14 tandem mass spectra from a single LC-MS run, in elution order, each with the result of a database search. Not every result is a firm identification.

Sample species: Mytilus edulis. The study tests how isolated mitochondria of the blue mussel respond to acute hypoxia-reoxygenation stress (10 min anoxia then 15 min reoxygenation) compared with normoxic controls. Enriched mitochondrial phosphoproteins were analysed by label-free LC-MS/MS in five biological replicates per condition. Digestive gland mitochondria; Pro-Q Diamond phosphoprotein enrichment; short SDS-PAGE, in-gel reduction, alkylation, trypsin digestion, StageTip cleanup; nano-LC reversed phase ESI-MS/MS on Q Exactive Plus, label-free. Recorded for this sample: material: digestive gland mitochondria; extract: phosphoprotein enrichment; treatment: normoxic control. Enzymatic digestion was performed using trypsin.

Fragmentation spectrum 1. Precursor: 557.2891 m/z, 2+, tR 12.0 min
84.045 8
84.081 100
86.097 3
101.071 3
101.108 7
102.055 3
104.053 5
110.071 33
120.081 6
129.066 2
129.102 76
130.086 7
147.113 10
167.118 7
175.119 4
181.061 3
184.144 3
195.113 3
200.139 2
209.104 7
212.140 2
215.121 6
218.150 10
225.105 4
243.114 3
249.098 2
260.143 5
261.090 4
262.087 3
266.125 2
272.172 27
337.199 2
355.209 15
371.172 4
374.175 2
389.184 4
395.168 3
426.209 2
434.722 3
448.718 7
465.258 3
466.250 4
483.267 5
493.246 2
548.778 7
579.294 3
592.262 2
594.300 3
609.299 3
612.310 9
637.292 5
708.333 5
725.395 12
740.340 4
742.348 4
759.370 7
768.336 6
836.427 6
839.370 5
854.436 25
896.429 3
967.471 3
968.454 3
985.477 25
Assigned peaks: 84.045 (imm(E-H2O)); 84.081 (imm(K-NH3)); 86.097 (imm(L/I)); 101.071 (imm(Q)); 101.108 (a1); 102.055 (imm(E)); 104.053 (imm(M)); 110.071 (imm(H)); 129.102 (y1-H2O); 130.086 (y1-NH3); 147.113 (y1); 200.139 (y2-H2O); 209.104 (internal HA); 218.150 (y2); 243.114 (b2-NH3); 260.143 (b2); 261.090 (internal ME); 266.125 (internal QH); 337.199 (y3-H2O); 355.209 (y3); 371.172 (b3-H2O); 374.175 (internal MEI); 389.184 (b3); 395.168 (internal EQH); 448.718 (b7 2+); 465.258 (y4-H2O); 483.267 (y4); 493.246 (y8 2+); 548.778 (p-NH3 2+); 594.300 (y5-H2O); 612.310 (y5); 725.395 (y6); 742.348 (b6-NH3); 759.370 (b6); 836.427 (y7-H2O); 854.436 (y7); 896.429 (b7); 967.471 (b8); 968.454 (y8-NH3); 985.477 (y8)
Candidate peptides:
  KMEIEQHAK (prob. 0.99)
Modified residues: none
Monoisotopic mass: 1112.5648 Da
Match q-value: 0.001
Specificity: one end was not made by the enzyme

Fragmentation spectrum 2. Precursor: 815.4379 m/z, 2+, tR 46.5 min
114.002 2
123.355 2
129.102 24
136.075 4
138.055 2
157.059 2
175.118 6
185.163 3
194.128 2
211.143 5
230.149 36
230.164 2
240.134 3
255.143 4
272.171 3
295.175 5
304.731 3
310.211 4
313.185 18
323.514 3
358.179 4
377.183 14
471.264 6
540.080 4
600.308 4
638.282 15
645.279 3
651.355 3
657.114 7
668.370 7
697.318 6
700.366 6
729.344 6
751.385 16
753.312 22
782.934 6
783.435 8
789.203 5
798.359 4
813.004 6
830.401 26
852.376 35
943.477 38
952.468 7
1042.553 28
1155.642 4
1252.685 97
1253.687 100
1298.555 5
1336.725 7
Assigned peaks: 175.118 (y1); 211.143 (internal PL); 230.149 (b2); 255.143 (y2-NH3); 272.171 (y2); 310.211 (internal PLV); 313.185 (b3-CH4SO); 358.179 (internal M[+15.9949]PL); 377.183 (b3); 471.264 (y4); 600.308 (y5); 668.370 (b6-H2O); 700.366 (y12 2+); 729.344 (y6); 782.934 (p-CH4SO 2+); 783.435 (p-CH4SO 2+ isotope); 830.401 (y7); 943.477 (y8); 1042.553 (y9); 1155.642 (y10); 1252.685 (y11); 1253.687 (y11 isotope)
Candidate peptides:
  TKM[+15.9949]PLVITEEQAPR with an M+1 precursor (prob. 0.99)
Modified residues: oxidation on M3
Monoisotopic mass: 1627.8603 Da
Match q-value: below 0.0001

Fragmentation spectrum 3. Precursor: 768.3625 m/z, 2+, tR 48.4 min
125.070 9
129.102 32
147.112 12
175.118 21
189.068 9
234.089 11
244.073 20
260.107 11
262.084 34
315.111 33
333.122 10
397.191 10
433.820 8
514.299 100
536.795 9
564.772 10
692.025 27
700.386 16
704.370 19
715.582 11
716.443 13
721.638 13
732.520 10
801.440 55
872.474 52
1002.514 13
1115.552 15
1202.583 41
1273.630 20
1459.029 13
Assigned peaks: 175.118 (y1); 234.089 (a2); 244.073 (b2-H2O); 262.084 (b2); 315.111 (b3-H2O); 333.122 (b3); 514.299 (y4); 700.386 (y6); 801.440 (y7); 872.474 (y8); 1115.552 (y10); 1202.583 (y11); 1273.630 (y12)
Candidate peptides:
  C[+57.0215]TASNEATSVPLER with an M+1 precursor (prob. 0.99)
Modified residues: carbamidomethylation on C1
Monoisotopic mass: 1533.7093 Da
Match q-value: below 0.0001

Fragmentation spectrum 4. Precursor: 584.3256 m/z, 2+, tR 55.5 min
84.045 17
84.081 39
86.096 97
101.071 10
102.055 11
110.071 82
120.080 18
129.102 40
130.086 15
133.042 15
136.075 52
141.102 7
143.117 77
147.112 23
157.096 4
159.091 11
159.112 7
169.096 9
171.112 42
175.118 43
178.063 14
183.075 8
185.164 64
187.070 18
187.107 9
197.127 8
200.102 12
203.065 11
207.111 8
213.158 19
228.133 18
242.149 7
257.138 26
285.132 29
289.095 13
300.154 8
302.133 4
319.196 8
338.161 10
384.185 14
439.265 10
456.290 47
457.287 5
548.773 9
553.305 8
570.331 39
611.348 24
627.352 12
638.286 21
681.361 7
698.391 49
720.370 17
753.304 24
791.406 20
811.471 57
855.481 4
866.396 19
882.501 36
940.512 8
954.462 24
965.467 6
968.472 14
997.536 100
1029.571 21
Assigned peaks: 84.045 (imm(E-H2O)); 86.096 (imm(L/I)); 102.055 (imm(E)); 110.071 (imm(H)); 120.080 (imm(F)); 175.118 (y1); 257.138 (a2); 285.132 (b2); 338.161 (b3-H2O); 384.185 (y3-NH3); 611.348 (y5); 811.471 (y7); 882.501 (y8); 1029.571 (y9)
Candidate peptides:
  HFATVPIPER with an M+1 precursor (prob. 0.90)
Modified residues: none
Monoisotopic mass: 1165.6244 Da
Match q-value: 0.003

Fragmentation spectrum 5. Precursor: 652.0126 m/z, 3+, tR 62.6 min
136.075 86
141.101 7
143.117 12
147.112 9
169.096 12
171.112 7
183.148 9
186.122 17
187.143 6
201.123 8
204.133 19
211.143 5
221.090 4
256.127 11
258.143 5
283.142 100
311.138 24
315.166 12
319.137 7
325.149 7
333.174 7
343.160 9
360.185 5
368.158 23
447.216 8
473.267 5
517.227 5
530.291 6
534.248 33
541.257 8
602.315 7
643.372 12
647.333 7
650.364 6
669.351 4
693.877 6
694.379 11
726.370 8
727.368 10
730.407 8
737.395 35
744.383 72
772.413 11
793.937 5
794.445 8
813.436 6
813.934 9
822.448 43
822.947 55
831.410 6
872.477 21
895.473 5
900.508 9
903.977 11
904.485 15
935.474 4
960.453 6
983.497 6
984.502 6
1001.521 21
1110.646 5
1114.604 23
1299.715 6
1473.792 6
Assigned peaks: 136.075 (imm(Y)); 143.117 (internal GI-CO); 147.112 (y1); 171.112 (internal GI); 183.148 (internal PI-CO); 186.122 (y2-H2O); 201.123 (internal IS); 204.133 (y2); 211.143 (internal PI); 221.090 (internal YG); 258.143 (internal EK); 283.142 (a2); 311.138 (b2); 315.166 (y3-H2O); 333.174 (y3); 360.185 (internal SSK[+57.0215]); 368.158 (b3); 447.216 (y4); 473.267 (internal ISSK[+57.0215]); 517.227 (y5-NH3); 534.248 (y5); 541.257 (internal PISNE); 647.333 (y6); 650.364 (y11 2+); 693.877 (y12 2+); 726.370 (y7-H2O); 737.395 (y13 2+); 744.383 (y7); 793.937 (y14 2+); 794.445 (y14 2+ isotope); 813.436 (y15-H2O 2+); 813.934 (y15-NH3 2+); 822.448 (y15 2+); 822.947 (y15 2+ isotope); 872.477 (y8); 895.473 (y16-NH3 2+); 903.977 (y16 2+); 904.485 (y16 2+ isotope); 984.502 (y9-NH3); 1001.521 (y9); 1114.604 (y10); 1299.715 (y11); 1473.792 (y13)
Candidate peptides:
  FYGISSK[+57.0215]LEKPISNEGK (prob. 0.90)
Modified residues: carbamidomethylation on K7
Monoisotopic mass: 1953.0207 Da
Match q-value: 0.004

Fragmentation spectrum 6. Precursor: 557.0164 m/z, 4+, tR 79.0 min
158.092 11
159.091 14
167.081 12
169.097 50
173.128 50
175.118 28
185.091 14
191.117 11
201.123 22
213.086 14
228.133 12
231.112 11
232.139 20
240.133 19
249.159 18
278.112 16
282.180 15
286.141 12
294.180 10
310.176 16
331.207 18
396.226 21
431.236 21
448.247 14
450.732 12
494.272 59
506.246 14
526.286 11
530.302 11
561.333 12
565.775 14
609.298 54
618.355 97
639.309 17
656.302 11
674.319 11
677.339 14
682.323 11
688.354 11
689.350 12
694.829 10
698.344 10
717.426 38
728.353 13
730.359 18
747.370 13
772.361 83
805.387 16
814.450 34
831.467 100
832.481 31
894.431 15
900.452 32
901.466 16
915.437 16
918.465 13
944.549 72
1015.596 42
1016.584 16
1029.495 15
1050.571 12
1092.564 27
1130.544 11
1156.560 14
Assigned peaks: 158.092 (y1-NH3); 159.091 (imm(W)); 175.118 (y1); 232.139 (y2); 331.207 (y3); 450.732 (y7 2+); 494.272 (y4); 506.246 (y8-H2O 2+); 565.775 (y9 2+); 609.298 (y5); 639.309 (y10 2+); 694.829 (y11-NH3 2+); 772.361 (y6); 900.452 (y7); 1029.495 (y8); 1130.544 (y9)
Candidate peptides:
  VKEWEM[+15.9949]QFTEKYDYVGR with an M+1 precursor (prob. 0.95)
Modified residues: oxidation on M6
Monoisotopic mass: 2223.0307 Da
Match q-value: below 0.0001

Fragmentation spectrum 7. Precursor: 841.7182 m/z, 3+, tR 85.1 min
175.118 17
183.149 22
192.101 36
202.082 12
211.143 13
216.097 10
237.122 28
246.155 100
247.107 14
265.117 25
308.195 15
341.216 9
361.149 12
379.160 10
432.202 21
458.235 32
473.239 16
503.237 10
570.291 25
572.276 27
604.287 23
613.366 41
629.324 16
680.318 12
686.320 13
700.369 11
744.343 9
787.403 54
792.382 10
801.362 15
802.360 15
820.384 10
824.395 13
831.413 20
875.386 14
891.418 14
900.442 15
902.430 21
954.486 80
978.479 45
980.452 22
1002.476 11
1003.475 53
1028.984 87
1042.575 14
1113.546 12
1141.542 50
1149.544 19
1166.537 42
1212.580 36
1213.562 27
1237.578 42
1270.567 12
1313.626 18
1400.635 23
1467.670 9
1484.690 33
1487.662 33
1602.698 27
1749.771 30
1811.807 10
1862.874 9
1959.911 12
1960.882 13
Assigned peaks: 175.118 (y1); 183.149 (internal PI-CO); 202.082 (internal NS); 211.143 (internal PI); 216.097 (internal TN); 237.122 (a2); 246.155 (y2); 247.107 (b2-H2O); 265.117 (b2); 308.195 (internal PPI); 361.149 (b3-H2O); 379.160 (b3); 458.235 (y4); 473.239 (internal PIFD); 570.291 (internal PPIFD); 572.276 (y5); 700.369 (y6); 744.343 (y13 2+); 787.403 (y7); 875.386 (y15 2+); 902.430 (y8); 980.452 (y17 2+); 1003.475 (y9); 1028.984 (y18 2+); 1166.537 (y10); 1237.578 (y11); 1400.635 (y12); 1487.662 (y13); 1602.698 (y14); 1749.771 (y15); 1959.911 (y17)
Candidate peptides:
  YTNSPPIFDSYAYTDSKNPDAR with an M+1 precursor (prob. 0.99)
Modified residues: none
Monoisotopic mass: 2521.1397 Da
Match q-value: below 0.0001

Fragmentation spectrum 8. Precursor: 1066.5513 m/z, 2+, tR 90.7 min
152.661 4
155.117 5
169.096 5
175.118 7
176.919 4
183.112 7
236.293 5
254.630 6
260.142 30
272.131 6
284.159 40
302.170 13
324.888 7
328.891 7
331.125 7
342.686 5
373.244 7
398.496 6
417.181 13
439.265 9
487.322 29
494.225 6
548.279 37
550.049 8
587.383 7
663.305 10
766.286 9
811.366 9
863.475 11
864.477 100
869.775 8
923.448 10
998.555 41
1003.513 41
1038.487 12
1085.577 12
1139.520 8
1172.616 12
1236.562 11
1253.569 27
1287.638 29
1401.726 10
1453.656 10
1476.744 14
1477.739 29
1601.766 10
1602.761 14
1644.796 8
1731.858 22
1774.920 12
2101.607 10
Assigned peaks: 284.159 (b3-H2O); 302.170 (b3); 331.125 (internal SDQ); 487.322 (y4); 998.555 (y9); 1085.577 (y10); 1172.616 (y11); 1287.638 (y12); 1644.796 (b16)
Candidate peptides:
  TSLVSDQLDSSPNNSVLQVK with an M+1 precursor (prob. 0.85)
  anything else (prob. 0.15)
Modified residues: none
Monoisotopic mass: 2130.0804 Da
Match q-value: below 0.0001

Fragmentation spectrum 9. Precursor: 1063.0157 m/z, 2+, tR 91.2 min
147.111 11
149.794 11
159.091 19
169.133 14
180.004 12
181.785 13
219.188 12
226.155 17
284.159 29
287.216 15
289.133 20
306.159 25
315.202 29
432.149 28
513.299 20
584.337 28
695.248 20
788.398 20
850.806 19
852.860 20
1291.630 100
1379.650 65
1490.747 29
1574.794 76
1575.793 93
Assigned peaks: 147.111 (y1); 159.091 (imm(W)); 284.159 (internal PVS); 306.159 (a2); 315.202 (y3); 513.299 (y5); 584.337 (y6); 1291.630 (y12); 1574.794 (y15); 1575.793 (y15 isotope)
Candidate peptides:
  WFDTPVSPEAC[+57.0215]IHAPTPAK with an M+1 precursor (prob. 0.90)
Modified residues: carbamidomethylation on C11
Monoisotopic mass: 2123.0146 Da
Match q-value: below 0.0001

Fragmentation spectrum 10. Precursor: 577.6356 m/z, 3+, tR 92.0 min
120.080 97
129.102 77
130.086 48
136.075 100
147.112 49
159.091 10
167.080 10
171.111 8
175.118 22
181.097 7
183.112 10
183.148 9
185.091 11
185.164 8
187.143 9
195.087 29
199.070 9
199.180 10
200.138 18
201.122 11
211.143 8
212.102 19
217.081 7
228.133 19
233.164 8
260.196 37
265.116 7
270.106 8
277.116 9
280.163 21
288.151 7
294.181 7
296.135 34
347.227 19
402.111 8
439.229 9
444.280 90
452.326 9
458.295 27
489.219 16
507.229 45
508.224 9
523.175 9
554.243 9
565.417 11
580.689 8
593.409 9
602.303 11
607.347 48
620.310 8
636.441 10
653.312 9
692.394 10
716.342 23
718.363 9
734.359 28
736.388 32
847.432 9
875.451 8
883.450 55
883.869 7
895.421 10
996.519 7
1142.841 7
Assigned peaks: 129.102 (y1-H2O); 130.086 (y1-NH3); 136.075 (imm(Y)); 147.112 (y1); 452.326 (b4); 554.243 (y4); 636.441 (b6); 653.312 (y5)
Candidate peptides:
  KPLIIAYYDVDYEK with an M+1 precursor (prob. 0.75)
  anything else (prob. 0.25)

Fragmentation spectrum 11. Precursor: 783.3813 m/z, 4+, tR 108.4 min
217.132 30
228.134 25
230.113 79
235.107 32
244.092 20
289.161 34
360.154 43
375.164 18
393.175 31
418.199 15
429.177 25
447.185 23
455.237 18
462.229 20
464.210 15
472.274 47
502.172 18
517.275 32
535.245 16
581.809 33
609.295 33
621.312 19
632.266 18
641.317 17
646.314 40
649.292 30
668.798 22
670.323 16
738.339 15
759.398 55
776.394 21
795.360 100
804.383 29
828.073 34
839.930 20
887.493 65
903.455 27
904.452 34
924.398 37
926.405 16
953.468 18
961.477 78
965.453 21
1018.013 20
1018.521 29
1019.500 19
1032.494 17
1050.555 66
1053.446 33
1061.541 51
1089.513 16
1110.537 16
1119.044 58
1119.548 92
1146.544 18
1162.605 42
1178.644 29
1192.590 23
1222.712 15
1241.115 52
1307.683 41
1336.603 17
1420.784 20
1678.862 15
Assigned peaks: 228.134 (internal IN); 230.113 (b2); 235.107 (internal YA); 244.092 (internal NE); 289.161 (y2); 360.154 (internal PFD); 375.164 (b3-H2O); 393.175 (b3); 418.199 (y3); 447.185 (b4-NH3); 464.210 (b4); 502.172 (internal NEEE); 517.275 (y4); 535.245 (b5); 632.266 (b6-NH3); 641.317 (y15 3+); 646.314 (y5); 649.292 (b6); 759.398 (y6); 839.930 (y13 2+); 887.493 (y7); 904.452 (y14 2+); 961.477 (y15 2+); 1018.013 (y16 2+); 1018.521 (y16 2+ isotope); 1050.555 (y8); 1061.541 (y17 2+); 1110.537 (y18-NH3 2+); 1119.044 (y18 2+); 1119.548 (y18 2+ isotope); 1178.644 (y9); 1192.590 (y19 2+); 1241.115 (y20 2+); 1307.683 (y10); 1420.784 (y11); 1678.862 (y13)
Candidate peptides:
  TQYAANPFDSINEEEIEKYKIEVENR with an M+1 precursor (prob. 0.99)
Modified residues: none
Monoisotopic mass: 3128.4938 Da
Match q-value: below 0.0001

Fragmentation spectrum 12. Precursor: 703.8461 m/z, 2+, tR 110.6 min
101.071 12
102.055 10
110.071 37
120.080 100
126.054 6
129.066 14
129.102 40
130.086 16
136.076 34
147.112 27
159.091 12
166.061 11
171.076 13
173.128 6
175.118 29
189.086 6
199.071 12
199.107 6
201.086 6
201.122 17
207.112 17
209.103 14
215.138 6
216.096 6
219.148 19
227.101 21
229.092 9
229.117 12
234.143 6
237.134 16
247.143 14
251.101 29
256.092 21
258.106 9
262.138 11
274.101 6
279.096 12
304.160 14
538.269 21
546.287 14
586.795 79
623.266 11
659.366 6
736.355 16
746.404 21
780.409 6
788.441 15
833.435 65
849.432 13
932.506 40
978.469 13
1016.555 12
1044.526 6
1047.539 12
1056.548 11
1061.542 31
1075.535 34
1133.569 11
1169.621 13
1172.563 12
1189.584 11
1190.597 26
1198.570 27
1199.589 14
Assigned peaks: nothing assigned
Candidate peptides: no confident match

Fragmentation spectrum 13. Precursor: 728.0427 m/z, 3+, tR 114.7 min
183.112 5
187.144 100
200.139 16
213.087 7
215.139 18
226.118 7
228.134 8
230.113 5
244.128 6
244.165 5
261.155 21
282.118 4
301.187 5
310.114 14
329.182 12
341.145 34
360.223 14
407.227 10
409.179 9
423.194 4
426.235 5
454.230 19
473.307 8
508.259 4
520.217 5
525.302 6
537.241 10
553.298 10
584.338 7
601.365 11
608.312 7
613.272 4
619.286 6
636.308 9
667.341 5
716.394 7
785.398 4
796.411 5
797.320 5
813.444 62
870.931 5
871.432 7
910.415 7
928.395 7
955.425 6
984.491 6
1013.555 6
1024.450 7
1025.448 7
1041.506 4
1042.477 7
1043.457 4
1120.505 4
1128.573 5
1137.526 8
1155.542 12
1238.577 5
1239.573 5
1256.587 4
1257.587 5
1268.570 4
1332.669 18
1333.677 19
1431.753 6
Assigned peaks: 187.144 (a2); 200.139 (internal LN-CO); 213.087 (internal PD); 215.139 (b2); 228.134 (internal LN); 244.128 (y2-NH3); 261.155 (y2); 301.187 (y5 2+); 310.114 (internal N[+0.9840]GH); 329.182 (b3); 341.145 (internal PDQ); 360.223 (y3); 407.227 (y7 2+); 409.179 (internal N[+0.9840]GHV); 423.194 (internal LN[+0.9840]GH); 454.230 (b9 2+); 473.307 (y4); 553.298 (internal PDQLV); 584.338 (y5-NH3); 601.365 (y5); 667.341 (internal PDQLVN); 716.394 (y6); 796.411 (y7-NH3); 813.444 (y7); 870.931 (y16 2+); 871.432 (y16 2+ isotope); 984.491 (y18 2+); 1013.555 (y9); 1128.573 (y10); 1238.577 (b12-H2O); 1239.573 (b12-NH3); 1256.587 (b12); 1257.587 (b12 isotope); 1332.669 (y12); 1333.677 (y12 isotope); 1431.753 (y13)
Candidate peptides:
  TLNLN[+0.9840]GHVGFDSLPDQLVNK (prob. 0.80)
  anything else (prob. 0.20)

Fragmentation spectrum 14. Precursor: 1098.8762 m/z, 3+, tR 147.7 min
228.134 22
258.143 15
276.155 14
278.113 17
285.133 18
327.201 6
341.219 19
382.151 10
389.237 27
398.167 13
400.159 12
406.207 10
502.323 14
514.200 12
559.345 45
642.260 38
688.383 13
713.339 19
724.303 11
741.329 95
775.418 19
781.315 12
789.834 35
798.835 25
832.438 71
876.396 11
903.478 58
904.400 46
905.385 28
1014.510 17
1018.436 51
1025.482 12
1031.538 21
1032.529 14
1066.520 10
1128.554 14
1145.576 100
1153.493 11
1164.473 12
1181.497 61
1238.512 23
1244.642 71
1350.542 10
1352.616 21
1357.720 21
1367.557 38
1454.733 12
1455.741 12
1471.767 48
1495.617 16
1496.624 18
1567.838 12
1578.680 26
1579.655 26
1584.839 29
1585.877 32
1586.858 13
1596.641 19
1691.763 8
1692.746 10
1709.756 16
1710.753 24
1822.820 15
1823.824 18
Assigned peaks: 228.134 (internal QV); 258.143 (y2-H2O); 276.155 (y2); 278.113 (internal YN); 285.133 (b2); 327.201 (internal NLV); 341.219 (internal IIN); 382.151 (b3-H2O); 389.237 (y3); 400.159 (b3); 502.323 (y4); 514.200 (b4); 559.345 (y5); 642.260 (b5); 688.383 (y6); 724.303 (b6-NH3); 741.329 (b6); 775.418 (y7); 789.834 (b13-H2O 2+); 798.835 (b13 2+); 832.438 (y8); 876.396 (a7); 903.478 (y9); 904.400 (b7); 1014.510 (y10-NH3); 1018.436 (b8); 1025.482 (b17 2+); 1031.538 (y10); 1128.554 (y11-NH3); 1145.576 (y11); 1153.493 (a9); 1164.473 (b9-NH3); 1181.497 (b9); 1238.512 (b10); 1244.642 (y12); 1350.542 (b11-NH3); 1357.720 (y13); 1367.557 (b11); 1454.733 (y14-NH3); 1455.741 (y14-NH3 isotope); 1471.767 (y14); 1495.617 (b12); 1496.624 (b12 isotope); 1567.838 (y15-NH3); 1579.655 (b13-NH3); 1584.839 (y15); 1596.641 (b13); 1691.763 (b14-H2O); 1692.746 (b14-NH3); 1709.756 (b14); 1710.753 (b14 isotope); 1822.820 (b15); 1823.824 (b15 isotope)
Candidate peptides:
  HFDNQVYNYGEQTIINLVNQAGSEGLLEK with an M+1 precursor (prob. 0.99)
Modified residues: none
Monoisotopic mass: 3292.6000 Da
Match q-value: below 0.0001